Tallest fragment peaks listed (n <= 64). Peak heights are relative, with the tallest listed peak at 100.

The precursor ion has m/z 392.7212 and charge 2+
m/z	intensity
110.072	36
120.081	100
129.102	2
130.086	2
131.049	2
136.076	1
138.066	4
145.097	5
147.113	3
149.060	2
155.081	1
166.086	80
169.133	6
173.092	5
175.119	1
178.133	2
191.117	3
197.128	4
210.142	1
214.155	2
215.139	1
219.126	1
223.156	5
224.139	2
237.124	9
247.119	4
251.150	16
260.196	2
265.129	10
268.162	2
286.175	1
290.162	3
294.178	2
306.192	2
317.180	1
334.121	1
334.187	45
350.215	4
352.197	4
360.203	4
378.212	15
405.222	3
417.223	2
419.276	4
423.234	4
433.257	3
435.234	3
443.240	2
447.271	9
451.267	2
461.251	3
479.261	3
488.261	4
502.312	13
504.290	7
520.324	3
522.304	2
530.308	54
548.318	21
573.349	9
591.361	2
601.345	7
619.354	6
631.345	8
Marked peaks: 110.072 = Imm-H, 120.081 = Imm-F, 166.086 = y1+, 223.156 = int. HL-CO, 237.124 = y2+, 251.150 = int. HL, 417.223 = b4-H2O+, 435.234 = b4+, 520.324 = a5+, 530.308 = b5-H2O+, 548.318 = b5+, 591.361 = a6+, 601.345 = b6-H2O+, 619.354 = b6+
Peptide: ISPHLAF [about even, 60%]; or other [about even, 40%]

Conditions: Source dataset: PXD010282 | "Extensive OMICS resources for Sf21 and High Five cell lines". Organisms in this study: Spodoptera frugiperda and Trichoplusia ni. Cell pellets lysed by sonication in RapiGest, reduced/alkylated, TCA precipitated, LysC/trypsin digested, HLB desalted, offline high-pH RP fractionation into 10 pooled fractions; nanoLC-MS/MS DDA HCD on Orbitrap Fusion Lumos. Experimental condition: strain: Sf21; material: cells; extract: tryptic peptides, high pH reversed-phase prefractionated; method: MaxQuant Andromeda peak list, HCD FTMS. Enzymatic digestion was performed using trypsin. Processing: isotope clusters collapsed and converted to charge 1; other peaks left as measured.